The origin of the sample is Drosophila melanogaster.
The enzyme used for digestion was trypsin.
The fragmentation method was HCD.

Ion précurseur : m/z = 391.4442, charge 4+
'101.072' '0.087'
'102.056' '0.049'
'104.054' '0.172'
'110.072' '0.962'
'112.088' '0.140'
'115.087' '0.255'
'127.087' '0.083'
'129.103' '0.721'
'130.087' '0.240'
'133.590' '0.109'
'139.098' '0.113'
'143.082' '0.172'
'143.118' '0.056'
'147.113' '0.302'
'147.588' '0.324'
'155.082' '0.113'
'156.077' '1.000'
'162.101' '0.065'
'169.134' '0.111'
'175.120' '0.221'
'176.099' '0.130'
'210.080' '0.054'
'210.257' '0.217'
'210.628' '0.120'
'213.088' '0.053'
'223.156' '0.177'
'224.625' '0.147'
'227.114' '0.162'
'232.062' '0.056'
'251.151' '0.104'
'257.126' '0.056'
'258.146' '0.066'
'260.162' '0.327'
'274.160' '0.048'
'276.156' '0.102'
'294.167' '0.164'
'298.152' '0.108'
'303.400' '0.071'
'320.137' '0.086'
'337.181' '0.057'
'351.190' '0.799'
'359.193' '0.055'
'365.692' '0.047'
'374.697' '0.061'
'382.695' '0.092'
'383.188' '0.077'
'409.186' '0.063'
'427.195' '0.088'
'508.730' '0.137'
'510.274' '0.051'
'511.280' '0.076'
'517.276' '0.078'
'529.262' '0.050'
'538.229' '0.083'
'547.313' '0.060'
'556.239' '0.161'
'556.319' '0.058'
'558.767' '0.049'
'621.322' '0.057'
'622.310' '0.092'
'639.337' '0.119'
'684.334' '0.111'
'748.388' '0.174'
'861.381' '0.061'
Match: RHGPVGSGMKEEAAH
How sure: very high, 99%
Modified residues: none
Formula: C64H103N23O21S
Error: +3.7 ppm
Share of listed intensity explained: 59%
Bonds covered: 11 of 14
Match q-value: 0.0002
Source protein: NADH dehydrogenase [ubiquinone] 1 beta subcomplex subunit 10 (ND-PDSW, Q9VQR2)
Stretches of unproven order: R1-H2, G6-G8
Peak annotations: 156.077 (y_1), 110.072 (immonium H), 351.190 (b_3), 147.588 (b_2++), 115.087 (internal AA-CO), 748.388 (b_8), 104.054 (immonium M), 143.082 (internal AA), 294.167 (b_2), 227.114 (y_2), 556.239 (y_5), 224.625 (b_4++), 112.088 (immonium R-NH3), 508.730 (y_10++), 176.099 (b_3++), 155.082 (internal GP), 684.334 (y_6), 298.152 (y_3), 276.156 (b_2-H2O), 427.195 (y_4), 538.229 (y_5-H2O), 127.087 (internal GP-CO), 258.146 (internal KE), 409.186 (y_4-H2O), 374.697 (b_8++), 547.313 (b_5), 337.181 (b_7-H2O++), 102.056 (immonium E), 274.160 (b_5++), 365.692 (b_8-H2O++)